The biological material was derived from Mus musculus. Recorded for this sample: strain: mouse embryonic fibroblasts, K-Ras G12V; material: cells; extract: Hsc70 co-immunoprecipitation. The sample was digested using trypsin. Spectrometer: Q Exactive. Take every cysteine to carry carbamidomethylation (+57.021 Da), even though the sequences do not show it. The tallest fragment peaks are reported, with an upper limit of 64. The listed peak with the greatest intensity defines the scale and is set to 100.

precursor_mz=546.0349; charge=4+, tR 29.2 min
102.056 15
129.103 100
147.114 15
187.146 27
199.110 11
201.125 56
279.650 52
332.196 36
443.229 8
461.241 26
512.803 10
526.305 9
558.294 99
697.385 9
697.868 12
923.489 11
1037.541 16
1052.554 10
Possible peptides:
  DLKNPDRVLIGGDETPEGQK (90%)
PTMs: none | Calculated monoisotopic mass: 2180.1073 Da | Precursor mass error: +1.5 ppm | Intensity explained: 84% | Cleavages seen: 6 of 19 | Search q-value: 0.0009
Interpreted peaks:
102.056	E immonium
129.103	y1-H2O
147.114	y1
199.110	internal-TP
201.125	a2
279.650	y5^2+
332.196	y3
443.229	y4-H2O
461.241	y4
526.305	b9^2+
558.294	y5
697.385	b13^2+